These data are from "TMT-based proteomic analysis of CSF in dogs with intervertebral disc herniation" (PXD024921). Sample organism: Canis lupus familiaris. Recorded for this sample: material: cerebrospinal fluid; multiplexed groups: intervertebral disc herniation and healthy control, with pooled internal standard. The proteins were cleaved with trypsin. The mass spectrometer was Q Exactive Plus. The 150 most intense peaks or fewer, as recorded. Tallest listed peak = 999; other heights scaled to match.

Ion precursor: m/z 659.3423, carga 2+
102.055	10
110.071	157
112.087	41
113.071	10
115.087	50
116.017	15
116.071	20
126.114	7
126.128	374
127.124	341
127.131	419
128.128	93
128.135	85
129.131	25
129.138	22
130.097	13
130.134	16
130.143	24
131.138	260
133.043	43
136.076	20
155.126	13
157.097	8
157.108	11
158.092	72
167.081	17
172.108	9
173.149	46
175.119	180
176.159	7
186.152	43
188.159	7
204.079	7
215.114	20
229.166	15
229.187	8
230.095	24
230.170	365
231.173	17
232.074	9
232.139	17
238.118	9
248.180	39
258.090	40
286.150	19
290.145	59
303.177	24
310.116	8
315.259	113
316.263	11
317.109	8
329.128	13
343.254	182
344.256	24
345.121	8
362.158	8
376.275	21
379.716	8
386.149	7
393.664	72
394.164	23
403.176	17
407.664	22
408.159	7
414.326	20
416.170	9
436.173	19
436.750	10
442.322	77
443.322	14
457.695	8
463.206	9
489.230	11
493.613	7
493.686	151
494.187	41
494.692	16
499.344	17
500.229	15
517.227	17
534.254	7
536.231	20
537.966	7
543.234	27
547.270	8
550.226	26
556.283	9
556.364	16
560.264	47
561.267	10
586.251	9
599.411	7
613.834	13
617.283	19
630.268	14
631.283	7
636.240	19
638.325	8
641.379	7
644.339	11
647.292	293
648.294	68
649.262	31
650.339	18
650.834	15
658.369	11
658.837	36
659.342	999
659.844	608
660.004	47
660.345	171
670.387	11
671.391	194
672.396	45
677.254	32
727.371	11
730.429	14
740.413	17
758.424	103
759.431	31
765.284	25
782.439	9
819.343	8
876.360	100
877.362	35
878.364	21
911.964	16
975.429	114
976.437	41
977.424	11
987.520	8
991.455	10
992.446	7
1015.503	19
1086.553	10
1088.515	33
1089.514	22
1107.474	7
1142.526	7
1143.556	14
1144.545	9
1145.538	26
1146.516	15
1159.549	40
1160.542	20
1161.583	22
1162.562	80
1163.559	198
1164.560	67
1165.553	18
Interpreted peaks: y1 +R at 175.12 | y2 +G at 232.14 | y3 +A at 303.18 | y4 +C(+57.02) at 463.21 | y5 +P at 560.26 | y6 +S at 647.29 | y8 +GD at 819.34 | y9 +G at 876.36 | y10 +V at 975.43 | b1 +(+229.16)-L at 343.25 | b2 +V at 442.32 | b3 +G at 499.34 | b4 +G at 556.36 | b5 +D at 671.39 | b6 +S at 758.42 | b8 +PC(+57.02) at 1015.50 | b9 +A at 1086.55 | b10 +G at 1143.56 | y1-H2O at 157.11 | y1-NH3 at 158.09 | y2-NH3 at 215.11 | y3-NH3 at 286.15 | y5-NH3 at 543.23 | y6-NH3 at 630.27 | b6-H2O at 740.41 | a1 at 315.26 | a2 at 414.33 | a6 at 730.43 | precursor-H2O++ at 650.34 | precursor++ at 659.34 | internal-VG at 157.10 | internal-C(+57.02)A-CO at 204.08 | internal-PC(+57.02)-CO at 230.10 | internal-C(+57.02)A at 232.07 | internal-PC(+57.02) at 258.09 | internal-GGDS at 317.11 | internal-PC(+57.02)A at 329.13 | internal-SPC(+57.02) at 345.12 | internal-PC(+57.02)AG at 386.15 | imm. R-NH3 at 112.09 | imm. C(cam) at 133.04 | whole tag at 230.17 | tag reporter at 126.13 | tag reporter at 127.12 | tag reporter at 127.13 | tag reporter at 128.13 | tag reporter at 128.14 | tag reporter at 129.13 | tag reporter at 129.14 | tag reporter at 130.13 | tag reporter at 130.14 | tag reporter at 131.14 | whole tag isotope at 231.17 | a1 isotope at 316.26 | b1 isotope at 344.26 | b2 isotope at 443.32 | y5 isotope at 561.27 | y6 isotope at 648.29 | precursor++ isotope at 659.84 | precursor++ 2nd isotope at 660.35 | b5 isotope at 672.40 | b6 isotope at 759.43 | y9 isotope at 877.36 | y10 isotope at 976.44
First choice: (+229.16)-LVGGDSPC(+57.02)AGR
Estimated probability: 0.99
Molecular formula: C51[13C]4H93N16[15N]O18S
Calculated mass: 1316.6710 Da
Source protein: Apoptosis inhibitor of macrophage (CD5L, W8VYQ1)
Taxon: Canis lupus
Precursor neutral mass: 1316.670 Da
Order not shown by the fragments: none
Another precursor seems to contribute: (+229.16)-EC(+57.02)C(+57.02)HGDLLEC(+57.02)ADDR [z=3] - y2 at 290.15 | y5 at 636.24 | y6 at 765.28 | y7 at 878.36 | y8 at 991.46